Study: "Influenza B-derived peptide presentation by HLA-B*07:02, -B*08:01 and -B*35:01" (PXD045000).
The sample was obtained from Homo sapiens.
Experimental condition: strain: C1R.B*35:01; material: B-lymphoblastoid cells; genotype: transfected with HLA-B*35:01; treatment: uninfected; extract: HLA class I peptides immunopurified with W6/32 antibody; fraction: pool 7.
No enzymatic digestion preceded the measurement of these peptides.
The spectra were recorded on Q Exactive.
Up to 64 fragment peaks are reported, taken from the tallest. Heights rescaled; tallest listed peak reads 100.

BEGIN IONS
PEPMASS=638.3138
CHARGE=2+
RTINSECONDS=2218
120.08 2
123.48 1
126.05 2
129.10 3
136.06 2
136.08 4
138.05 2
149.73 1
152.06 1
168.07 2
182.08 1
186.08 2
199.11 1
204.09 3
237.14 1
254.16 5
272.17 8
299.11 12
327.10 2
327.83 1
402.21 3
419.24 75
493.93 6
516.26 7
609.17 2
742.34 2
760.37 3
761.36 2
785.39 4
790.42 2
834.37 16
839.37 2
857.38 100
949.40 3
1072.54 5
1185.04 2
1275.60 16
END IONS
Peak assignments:
- 857.38: b7
- 419.24: y3
- 516.26: b4
- 254.16: int(PR)
- 402.21: y3-NH3
- 760.37: y6
- 839.37: b7-H2O
- 742.34: b6
- 120.08: imm(F)
Possible sequences:
#1 FPRDPEDPRF	probable, 90%
Formula: C58H82N16O17; Protein: pre-mRNA 3' end processing protein WDR33 (WDR33, Q9C0J8); Residues: 1087-1096; Taxon: Homo sapiens; Neutral mass: 1274.613 Da; Stretches of unproven order: F1-D4, P5-E6, P8-F10